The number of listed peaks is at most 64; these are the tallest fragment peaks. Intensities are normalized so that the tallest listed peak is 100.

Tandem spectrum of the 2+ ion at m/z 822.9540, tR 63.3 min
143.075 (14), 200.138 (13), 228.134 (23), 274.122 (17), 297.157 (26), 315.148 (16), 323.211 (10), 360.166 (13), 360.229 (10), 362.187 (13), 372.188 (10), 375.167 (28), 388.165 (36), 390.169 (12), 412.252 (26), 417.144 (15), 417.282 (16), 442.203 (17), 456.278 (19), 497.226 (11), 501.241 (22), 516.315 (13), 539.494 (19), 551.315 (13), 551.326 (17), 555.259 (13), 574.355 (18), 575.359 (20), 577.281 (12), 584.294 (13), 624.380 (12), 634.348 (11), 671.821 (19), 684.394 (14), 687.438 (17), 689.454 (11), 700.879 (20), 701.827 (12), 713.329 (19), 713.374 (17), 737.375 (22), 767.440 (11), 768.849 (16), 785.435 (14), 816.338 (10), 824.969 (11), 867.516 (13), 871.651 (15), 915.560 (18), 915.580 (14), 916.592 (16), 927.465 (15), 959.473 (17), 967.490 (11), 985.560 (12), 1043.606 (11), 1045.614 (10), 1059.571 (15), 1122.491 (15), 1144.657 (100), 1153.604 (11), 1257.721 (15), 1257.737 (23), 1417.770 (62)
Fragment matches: {"a_2": 200.14, "b_2": 228.13, "a_3": 360.17, "internal-C(+57.02)IT": 375.17, "b_3": 388.17, "y_4-NH3": 456.28, "y_5": 574.36, "y_6": 687.44, "y_12-NH3(2+)": 700.88, "b_6-H2O": 713.33, "y_9": 1043.61, "y_10": 1144.66, "y_11": 1257.74, "y_12": 1417.77}
Interpretation: (+57.02)-VAC(+57.02)ITEQVLTLVNK (medium)
Precursor neutral mass: 1643.893 Da

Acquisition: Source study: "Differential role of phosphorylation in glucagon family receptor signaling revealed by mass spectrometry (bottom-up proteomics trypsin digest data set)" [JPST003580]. Organism(s): Homo sapiens. Experimental condition: strain: FreeStyle 293-F; material: cells; treatment: vehicle (DMSO); time: 10 min. Protease for the digest: trypsin.